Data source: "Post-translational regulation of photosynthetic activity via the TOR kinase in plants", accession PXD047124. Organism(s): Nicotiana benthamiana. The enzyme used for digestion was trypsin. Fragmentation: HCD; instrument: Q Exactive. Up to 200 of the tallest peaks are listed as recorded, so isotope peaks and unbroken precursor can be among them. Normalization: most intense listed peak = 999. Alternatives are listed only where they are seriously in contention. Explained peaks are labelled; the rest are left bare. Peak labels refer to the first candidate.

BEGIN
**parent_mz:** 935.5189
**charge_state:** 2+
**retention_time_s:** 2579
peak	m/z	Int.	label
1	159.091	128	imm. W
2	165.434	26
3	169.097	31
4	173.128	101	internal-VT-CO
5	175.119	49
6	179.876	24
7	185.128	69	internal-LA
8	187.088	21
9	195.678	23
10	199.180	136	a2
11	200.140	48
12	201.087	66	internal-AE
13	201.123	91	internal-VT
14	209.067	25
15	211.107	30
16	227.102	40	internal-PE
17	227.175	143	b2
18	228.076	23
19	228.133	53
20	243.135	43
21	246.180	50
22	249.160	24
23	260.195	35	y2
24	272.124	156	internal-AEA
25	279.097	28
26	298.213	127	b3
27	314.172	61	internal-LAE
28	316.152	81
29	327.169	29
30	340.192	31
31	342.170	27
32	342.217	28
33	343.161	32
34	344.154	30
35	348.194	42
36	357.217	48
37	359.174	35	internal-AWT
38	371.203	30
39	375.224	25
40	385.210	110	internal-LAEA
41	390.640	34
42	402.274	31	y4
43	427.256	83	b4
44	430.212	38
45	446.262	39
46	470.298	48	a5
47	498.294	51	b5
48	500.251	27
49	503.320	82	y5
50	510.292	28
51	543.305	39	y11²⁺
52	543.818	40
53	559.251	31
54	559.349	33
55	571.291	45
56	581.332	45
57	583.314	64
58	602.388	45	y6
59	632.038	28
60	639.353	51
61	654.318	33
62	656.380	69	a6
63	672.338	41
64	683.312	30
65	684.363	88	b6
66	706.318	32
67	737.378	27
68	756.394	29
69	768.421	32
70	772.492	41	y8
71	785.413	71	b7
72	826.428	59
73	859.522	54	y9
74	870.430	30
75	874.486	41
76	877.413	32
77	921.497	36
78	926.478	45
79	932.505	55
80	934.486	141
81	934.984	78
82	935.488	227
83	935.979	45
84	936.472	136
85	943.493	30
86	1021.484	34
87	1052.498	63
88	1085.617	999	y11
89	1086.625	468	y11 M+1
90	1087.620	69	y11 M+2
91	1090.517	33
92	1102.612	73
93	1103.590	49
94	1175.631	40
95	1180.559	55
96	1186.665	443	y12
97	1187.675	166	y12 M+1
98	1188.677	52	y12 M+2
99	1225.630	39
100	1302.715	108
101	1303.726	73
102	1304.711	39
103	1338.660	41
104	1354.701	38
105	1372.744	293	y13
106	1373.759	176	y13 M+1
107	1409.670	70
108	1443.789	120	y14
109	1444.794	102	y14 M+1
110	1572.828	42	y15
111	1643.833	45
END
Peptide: LLAEAWTPESGLVTAALK (99%)
Modified residues: none; Chemical formula: C86H140N20O26; Theoretical neutral mass: 1869.0248 Da; Matched intensity: 59%; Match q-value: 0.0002; Observed mass: 1869.023 Da; Order not fixed by the main ion series: P8-E9, G11-L12, L17-K18